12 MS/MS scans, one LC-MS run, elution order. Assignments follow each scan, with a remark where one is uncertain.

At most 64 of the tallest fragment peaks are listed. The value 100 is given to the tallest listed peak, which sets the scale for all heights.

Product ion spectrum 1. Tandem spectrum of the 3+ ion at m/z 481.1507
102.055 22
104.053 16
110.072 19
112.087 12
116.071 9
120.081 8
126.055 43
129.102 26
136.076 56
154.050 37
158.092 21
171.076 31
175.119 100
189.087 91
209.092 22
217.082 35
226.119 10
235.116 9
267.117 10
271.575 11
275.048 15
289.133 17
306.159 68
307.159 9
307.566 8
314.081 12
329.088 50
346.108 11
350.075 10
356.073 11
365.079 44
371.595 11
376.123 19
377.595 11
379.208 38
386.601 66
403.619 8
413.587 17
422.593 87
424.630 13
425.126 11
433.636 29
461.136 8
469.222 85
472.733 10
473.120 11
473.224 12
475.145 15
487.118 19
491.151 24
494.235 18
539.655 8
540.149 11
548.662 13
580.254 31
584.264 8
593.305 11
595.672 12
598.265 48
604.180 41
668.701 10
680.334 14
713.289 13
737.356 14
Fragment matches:
175.119,y1 +R
306.159,y2 +M
469.222,y3 +Y
235.116,y3++
598.265,y4 +E
713.289,y5 +D
433.636,y6++ +D(ca)
491.151,y7++ +D
548.662,y8++ +D
217.082,b2 +SE
158.092,y1-NH3
289.133,y2-NH3
580.254,y4-H2O
424.630,y6-H2O++
425.126,y6-NH3++
539.655,y8-H2O++
540.149,y8-NH3++
604.180,y9-H2O++
668.701,y10-H2O++
189.087,a2
475.145,precursor-H2O+++
102.055,imm(E)
104.053,imm(M)
112.087,imm(R-NH3)
136.076,imm(Y)
ID: SEEDDDDEYMR, carrying a calcium ion in place of two protons (+37.947 Da) at an undetermined site (90%)

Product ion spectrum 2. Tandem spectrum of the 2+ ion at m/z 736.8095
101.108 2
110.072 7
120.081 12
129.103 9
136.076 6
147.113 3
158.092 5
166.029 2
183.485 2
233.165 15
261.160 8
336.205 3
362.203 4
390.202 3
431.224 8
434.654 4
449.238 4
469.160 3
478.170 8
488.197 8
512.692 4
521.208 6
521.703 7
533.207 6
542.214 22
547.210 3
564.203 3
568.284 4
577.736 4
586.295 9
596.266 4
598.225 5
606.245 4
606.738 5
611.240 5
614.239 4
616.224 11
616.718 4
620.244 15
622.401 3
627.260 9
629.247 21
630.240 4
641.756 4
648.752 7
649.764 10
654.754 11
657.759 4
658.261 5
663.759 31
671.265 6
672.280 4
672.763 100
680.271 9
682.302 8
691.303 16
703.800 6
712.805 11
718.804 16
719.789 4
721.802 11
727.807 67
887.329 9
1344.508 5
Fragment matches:
147.113,y1 +K
362.203,y4 +AGS
449.238,y5 +S
586.295,y6 +H
542.214,y10++
606.738,y11++ +E
680.271,y12++ +F
261.160,b2 +IF
390.202,b3 +E
887.329,b7
512.692,b8++ +H
620.244,b11++ +SAG
663.759,b12++ +S
129.103,y1-H2O
431.224,y5-H2O
568.284,y6-H2O
533.207,y10-H2O++
598.225,y11-NH3++
671.265,y12-H2O++
547.210,b9-H2O++
611.240,b11-H2O++
654.754,b12-H2O++
233.165,a2
727.807,precursor-H2O++
101.108,imm(K)
110.072,imm(H)
120.081,imm(F)
ID: IFEC(cam)AVEHSAGSK plus a calcium ion in place of two protons (+37.947 Da), site not determined (90%)

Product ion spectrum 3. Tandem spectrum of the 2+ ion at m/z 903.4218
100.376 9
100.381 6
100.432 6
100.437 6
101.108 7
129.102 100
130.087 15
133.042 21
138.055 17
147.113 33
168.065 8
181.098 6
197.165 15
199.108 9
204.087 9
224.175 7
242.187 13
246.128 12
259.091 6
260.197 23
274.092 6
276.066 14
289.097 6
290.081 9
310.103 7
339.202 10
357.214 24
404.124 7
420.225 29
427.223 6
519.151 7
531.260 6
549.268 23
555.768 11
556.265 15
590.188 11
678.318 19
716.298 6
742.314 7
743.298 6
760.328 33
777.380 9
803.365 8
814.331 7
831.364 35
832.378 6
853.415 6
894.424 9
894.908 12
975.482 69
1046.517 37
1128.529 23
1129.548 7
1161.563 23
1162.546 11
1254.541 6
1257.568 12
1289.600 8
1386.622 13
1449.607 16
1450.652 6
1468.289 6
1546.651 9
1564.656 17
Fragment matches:
147.113,y1 +K
260.197,y2 +I
420.225,y3 +C(cam)
549.268,y4 +E
678.318,y5 +E
777.380,y6 +V
975.482,y8 +PT
1046.517,y9 +A
1289.600,y11 +QD
1564.656,y13 +DC(cam)
242.187,b2 +KI
357.214,b3 +D
760.328,b6 +C(cam)QD
831.364,b7 +A
1128.529,b10 +PTV
1257.568,b11 +E
1386.622,b12 +E
1546.651,b13 +C(cam)
129.102,y1-H2O
130.087,y1-NH3
531.260,y4-H2O
224.175,b2-H2O
339.202,b3-H2O
742.314,b6-H2O
743.298,b6-NH3
814.331,b7-NH3
555.768,b10-H2O++
556.265,b10-NH3++
101.108,a1
894.424,precursor-H2O++
894.908,precursor-NH3++
181.098,internal PT-H2O
199.108,internal PT
259.091,internal EE
276.066,internal DC(cam)
289.097,internal C(cam)Q
290.081,internal EC(cam)
404.124,internal DC(cam)Q
519.151,internal DC(cam)QD
133.042,imm(C(cam))
ID: KIDC(cam)QDAPTVEEC(cam)IK (99%)
Elemental formula: C74H124N20O28S2 | Bonds covered: 11 of 14 | Termini: one end was not made by the enzyme

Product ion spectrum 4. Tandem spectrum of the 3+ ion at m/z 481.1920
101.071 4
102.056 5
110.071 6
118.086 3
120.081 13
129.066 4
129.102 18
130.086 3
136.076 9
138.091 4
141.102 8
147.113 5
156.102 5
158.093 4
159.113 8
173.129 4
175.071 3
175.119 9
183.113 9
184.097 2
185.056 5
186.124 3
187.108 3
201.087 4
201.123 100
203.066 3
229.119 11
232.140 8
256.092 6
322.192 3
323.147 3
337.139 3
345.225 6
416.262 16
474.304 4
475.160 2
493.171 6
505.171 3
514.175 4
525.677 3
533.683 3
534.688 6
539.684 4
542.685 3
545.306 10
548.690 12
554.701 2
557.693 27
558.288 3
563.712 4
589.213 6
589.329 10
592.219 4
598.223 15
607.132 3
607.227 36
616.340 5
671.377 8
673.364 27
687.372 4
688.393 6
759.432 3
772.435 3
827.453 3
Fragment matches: none
ID: no peptide assigned

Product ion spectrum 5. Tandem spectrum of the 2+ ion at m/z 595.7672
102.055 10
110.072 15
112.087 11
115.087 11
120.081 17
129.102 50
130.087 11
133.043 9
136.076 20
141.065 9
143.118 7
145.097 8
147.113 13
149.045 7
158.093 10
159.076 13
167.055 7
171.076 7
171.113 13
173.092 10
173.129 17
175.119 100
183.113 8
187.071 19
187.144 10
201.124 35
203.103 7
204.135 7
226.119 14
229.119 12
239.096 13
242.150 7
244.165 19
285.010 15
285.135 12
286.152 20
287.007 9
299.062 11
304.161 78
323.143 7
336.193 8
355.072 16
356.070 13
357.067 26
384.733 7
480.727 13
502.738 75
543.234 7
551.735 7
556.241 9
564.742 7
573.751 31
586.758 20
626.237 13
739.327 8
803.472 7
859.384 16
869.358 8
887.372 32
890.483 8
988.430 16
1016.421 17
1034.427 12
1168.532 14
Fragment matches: none
ID: none found

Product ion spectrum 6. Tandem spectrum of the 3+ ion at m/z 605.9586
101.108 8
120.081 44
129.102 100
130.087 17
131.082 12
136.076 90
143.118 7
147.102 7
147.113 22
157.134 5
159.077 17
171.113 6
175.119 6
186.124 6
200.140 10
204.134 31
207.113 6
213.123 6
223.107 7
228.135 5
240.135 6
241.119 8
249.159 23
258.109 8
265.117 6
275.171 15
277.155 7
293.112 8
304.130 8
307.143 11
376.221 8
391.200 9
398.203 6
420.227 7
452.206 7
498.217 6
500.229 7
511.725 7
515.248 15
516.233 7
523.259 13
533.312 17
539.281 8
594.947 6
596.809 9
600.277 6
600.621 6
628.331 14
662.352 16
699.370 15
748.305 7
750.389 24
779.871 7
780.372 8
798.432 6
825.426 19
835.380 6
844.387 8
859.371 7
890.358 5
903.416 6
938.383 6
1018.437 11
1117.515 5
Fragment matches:
147.113,y1 +K
204.134,y2 +G
275.171,y3 +A
376.221,y4 +T
539.281,y5 +Y
903.416,y9
452.206,y9++
1018.437,y10 +D
1117.515,y11 +V
779.871,y16++
844.387,y17++ +E
515.248,b5
628.331,b6 +I
699.370,b7 +A
798.432,b8 +V
835.380,b17++
129.102,y1-H2O
130.087,y1-NH3
186.124,y2-H2O
240.135,b2-H2O
241.119,b2-NH3
498.217,b5-NH3
391.200,b8-NH3++
101.108,a1
600.277,precursor-NH3+++
143.118,internal AV-CO
171.113,internal AV
258.109,internal ADA
265.117,internal YT
136.076,imm(Y)
780.372,y16++ M+1
ID: KEADAIAVDGGEVYTAGK and a sodium ion in place of a proton (+21.982 Da), position not fixed by the fragments (90%)

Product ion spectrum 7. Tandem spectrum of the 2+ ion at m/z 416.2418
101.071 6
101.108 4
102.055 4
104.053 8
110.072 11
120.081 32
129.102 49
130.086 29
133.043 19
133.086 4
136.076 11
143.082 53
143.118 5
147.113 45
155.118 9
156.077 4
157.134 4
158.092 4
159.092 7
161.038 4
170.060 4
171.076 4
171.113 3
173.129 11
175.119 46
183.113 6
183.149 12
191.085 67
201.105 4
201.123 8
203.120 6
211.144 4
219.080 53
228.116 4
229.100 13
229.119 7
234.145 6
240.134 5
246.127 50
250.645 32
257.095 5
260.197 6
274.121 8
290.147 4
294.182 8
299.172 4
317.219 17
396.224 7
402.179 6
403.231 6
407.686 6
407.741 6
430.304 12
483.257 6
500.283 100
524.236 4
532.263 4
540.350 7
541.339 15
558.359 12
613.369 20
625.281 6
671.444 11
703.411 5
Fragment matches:
147.113,y1 +K
260.197,y2 +L
317.219,y3 +G
430.304,y4 +I
558.359,y5 +Q
671.444,y6 +L
274.121,b2 +C(cam)L
402.179,b3 +Q
129.102,y1-H2O
130.086,y1-NH3
541.339,y5-NH3
133.043,a1
246.127,a2
299.172,internal QIG
101.071,imm(Q)
101.108,imm(K)
ID: C(cam)LQIGLK (99%)
Elemental formula: C36H66N10O10S | Bonds covered: 6 of 6 | Protein: Complement component C8 beta chain (c8b, A0A1S3R506) | Location: 1029-1035 | Termini: one end was not made by the enzyme

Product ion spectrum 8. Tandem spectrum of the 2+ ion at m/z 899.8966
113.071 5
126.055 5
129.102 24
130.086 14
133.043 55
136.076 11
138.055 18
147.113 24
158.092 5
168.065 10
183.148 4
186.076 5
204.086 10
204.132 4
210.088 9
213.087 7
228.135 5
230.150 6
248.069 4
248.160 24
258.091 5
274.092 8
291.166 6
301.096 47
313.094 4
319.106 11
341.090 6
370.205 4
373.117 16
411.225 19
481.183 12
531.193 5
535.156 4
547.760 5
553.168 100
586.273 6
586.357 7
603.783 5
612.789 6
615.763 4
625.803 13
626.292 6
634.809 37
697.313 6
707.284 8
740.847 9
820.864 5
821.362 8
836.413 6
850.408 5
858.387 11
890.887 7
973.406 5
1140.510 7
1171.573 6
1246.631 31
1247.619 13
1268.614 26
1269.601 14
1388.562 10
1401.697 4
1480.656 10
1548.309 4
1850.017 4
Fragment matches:
147.113,y1 +K
248.160,y2 +T
411.225,y3 +Y
697.313,y6 +NGD
1268.614,y11
634.809,y11++
740.847,y13++ +PD
820.864,y14++ +C(cam)
319.106,b3 +ASC(cam)
531.193,b5 +PD
1388.562,b13
129.102,y1-H2O
130.086,y1-NH3
230.150,y2-H2O
625.803,y11-H2O++
626.292,y11-NH3++
301.096,b3-H2O
707.284,b7-H2O
890.887,precursor-H2O++
373.117,internal C(cam)PD
133.043,imm(C(cam))
136.076,imm(Y)
821.362,y14++ M+1
ID: ASC(cam)PDPPIIENGDYTK plus a sodium ion in place of a proton (+21.982 Da), site not determined (90%)
Protein: Complement factor H (LOC106595673, A0ABM3CBC1) | Location: 695-710

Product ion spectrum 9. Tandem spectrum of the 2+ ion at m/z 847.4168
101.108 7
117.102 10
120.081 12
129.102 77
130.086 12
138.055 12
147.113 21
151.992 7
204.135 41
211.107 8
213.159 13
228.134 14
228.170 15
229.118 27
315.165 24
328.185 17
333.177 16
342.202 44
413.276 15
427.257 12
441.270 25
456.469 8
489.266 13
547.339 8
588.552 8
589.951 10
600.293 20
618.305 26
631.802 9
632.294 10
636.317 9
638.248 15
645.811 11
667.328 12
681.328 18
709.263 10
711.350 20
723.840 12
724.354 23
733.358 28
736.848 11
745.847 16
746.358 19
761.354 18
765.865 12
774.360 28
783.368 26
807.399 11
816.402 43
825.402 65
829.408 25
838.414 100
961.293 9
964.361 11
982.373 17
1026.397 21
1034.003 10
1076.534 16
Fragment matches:
147.113,y1 +K
204.135,y2 +G
333.177,y3 +E
489.266,y5 +GV
618.305,y6 +E
1026.397,y10
733.358,y14++
229.118,b2 +ID
342.202,b3 +L
441.270,b4 +V
1076.534,b10
631.802,b12++ +EG
681.328,b13++ +V
745.847,b14++ +E
774.360,b15++ +G
129.102,y1-H2O
130.086,y1-NH3
315.165,y3-H2O
600.293,y6-H2O
724.354,y14-H2O++
211.107,b2-H2O
736.848,b14-H2O++
765.865,b15-NH3++
413.276,a4
838.414,precursor-H2O++
213.159,internal LV
228.170,internal VK
328.185,internal DLV
427.257,internal DLVV
101.108,imm(K)
ID: IDLVVKPGTDEGVEGK, carrying a calcium ion in place of two protons (+37.947 Da) at an undetermined site (90%)

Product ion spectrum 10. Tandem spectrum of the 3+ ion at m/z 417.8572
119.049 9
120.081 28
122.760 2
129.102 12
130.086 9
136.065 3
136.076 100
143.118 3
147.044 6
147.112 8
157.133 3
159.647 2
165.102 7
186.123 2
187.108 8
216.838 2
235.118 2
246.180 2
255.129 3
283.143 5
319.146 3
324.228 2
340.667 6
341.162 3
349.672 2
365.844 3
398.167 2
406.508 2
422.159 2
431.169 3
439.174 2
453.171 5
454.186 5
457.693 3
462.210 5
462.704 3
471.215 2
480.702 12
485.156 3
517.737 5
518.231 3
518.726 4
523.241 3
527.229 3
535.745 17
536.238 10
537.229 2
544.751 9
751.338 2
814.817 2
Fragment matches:
147.112,y1 +K
246.180,y2 +V
349.672,y6++
471.215,y8++ +QD
544.751,y9++ +F
129.102,y1-H2O
130.086,y1-NH3
340.667,y6-H2O++
341.162,y6-NH3++
462.210,y8-H2O++
462.704,y8-NH3++
535.745,y9-H2O++
536.238,y9-NH3++
283.143,a2
120.081,imm(F)
136.076,imm(Y)
ID: YFQDAIETVK + a calcium ion in place of two protons (+37.947 Da) (site open) (90%)
Protein: Type-4 ice-structuring protein LS-12 (AFP4, B5XDA4) | Location: 37-46

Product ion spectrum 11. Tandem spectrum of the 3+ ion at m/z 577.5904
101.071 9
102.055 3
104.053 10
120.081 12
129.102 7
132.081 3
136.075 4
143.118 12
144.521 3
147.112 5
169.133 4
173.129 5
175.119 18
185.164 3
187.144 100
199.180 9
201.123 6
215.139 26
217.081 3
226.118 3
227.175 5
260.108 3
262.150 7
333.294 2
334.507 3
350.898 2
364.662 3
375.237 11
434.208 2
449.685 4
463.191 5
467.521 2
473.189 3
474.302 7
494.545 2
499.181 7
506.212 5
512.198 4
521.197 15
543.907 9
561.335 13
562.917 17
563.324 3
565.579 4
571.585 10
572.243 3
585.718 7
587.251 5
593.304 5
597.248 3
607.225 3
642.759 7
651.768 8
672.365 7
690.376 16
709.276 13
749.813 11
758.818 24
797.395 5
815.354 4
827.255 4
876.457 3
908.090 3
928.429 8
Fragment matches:
175.119,y1 +R
262.150,y2 +S
375.237,y3 +L
474.302,y4 +V
561.335,y5 +S
690.376,y6 +E
587.251,y10++
651.768,y11++ +E
709.276,y12++ +D
473.189,y12+++
758.818,y13++ +V
506.212,y13+++
815.354,y14++ +L
543.907,y14+++
215.139,b2 +TL
672.365,y6-H2O
642.759,y11-H2O++
749.813,y13-H2O++
187.144,a2
571.585,precursor-H2O+++
173.129,internal LS-CO
201.123,internal LS
217.081,internal ES
260.108,internal VC(cam)
102.055,imm(E)
ID: TLVDEVC(cam)ADESVLSR plus a calcium ion in place of two protons (+37.947 Da), site not determined (90%)

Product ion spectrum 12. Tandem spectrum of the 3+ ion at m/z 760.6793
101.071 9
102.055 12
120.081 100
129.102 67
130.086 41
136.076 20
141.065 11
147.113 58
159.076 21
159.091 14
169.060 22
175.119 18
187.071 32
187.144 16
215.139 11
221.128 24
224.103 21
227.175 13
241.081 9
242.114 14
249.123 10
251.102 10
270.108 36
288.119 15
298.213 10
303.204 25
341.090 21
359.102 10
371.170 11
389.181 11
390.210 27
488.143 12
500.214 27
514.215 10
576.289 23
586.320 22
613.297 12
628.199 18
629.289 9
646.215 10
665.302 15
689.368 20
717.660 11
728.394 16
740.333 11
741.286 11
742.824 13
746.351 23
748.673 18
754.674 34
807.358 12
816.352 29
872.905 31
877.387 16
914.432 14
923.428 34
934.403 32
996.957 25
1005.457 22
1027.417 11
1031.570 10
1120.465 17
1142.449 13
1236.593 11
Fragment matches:
147.113,y1 +K
303.204,y3 +GV
586.320,y6 +GPE
746.351,y7 +C(cam)
877.387,y8 +M
934.403,y9 +G
1005.457,y10 +A
1142.449,y11 +D(na)
742.824,y14++ +DKV
816.352,y15++ +F
872.905,y16++ +L
923.428,y17++ +T
996.957,y18++ +F
187.071,b2 +EG
288.119,b3 +T
129.102,y1-H2O
130.086,y1-NH3
807.358,y15-H2O++
914.432,y17-H2O++
169.060,b2-H2O
270.108,b3-H2O
629.289,b11-H2O++
665.302,b12-NH3++
102.055,a1
159.076,a2
754.674,precursor-H2O+++
187.144,internal TL-CO
215.139,internal TL
221.128,internal TF-CO
249.123,internal TF
120.081,imm(F)
ID: EGTFTLFDKVDAGMC(cam)GPEGVK, carrying a sodium ion in place of a proton (+21.982 Da) at an undetermined site (90%)
Protein: Hemopexin (hpxa, A0A1S3PQV6) | Location: 391-411

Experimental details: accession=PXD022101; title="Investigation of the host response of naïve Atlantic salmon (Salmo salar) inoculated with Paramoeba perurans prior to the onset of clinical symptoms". The origin of the sample is Salmo salar. Sample conditions: material: blood serum. Enzymatic digestion was performed using trypsin. Instrument and fragmentation method: Q Exactive, HCD.